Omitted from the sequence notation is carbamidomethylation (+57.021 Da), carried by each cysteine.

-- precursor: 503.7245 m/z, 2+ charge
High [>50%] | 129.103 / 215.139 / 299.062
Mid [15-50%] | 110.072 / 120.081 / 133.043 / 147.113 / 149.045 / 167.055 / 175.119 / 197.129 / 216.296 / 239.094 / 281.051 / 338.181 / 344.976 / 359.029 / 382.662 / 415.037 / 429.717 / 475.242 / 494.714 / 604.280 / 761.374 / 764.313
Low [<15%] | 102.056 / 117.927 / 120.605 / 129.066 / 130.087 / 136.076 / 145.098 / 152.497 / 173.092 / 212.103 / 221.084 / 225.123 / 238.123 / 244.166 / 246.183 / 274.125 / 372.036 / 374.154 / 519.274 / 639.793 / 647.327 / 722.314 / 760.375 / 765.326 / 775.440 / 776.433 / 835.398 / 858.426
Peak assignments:
ion	m/z
a_2	215.139
y_5	764.313
Imm-C(cam)	133.043
precursor-H2O^2	494.714
y_3	475.242
y_1	175.119
y_4	604.280
y_2	338.181
y_5^2	382.662
Imm-H	110.072
Imm-Y	136.076
a_1	102.056
y_5-NH3^2	374.154
b_2-H2O	225.123
Ranked matches:
1) EICEHYR (prob. 95%)
Formula: C42H63N13O14S
Theoretical neutral mass: 1005.4338 Da
Mass error: +0.6 ppm
Share of listed intensity explained: 33%
Bonds covered: 5 of 6
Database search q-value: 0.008
Organism: Anncaliia algerae

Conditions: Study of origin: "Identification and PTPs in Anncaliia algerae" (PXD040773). The sample material stems from Anncaliia algerae. Recorded for this sample: material: purified polar tubes from germinated spores; extract: 2.5% SDS extract. The proteins were cleaved with trypsin. The fragmentation method was HCD, and the measurements were made on Q Exactive HF.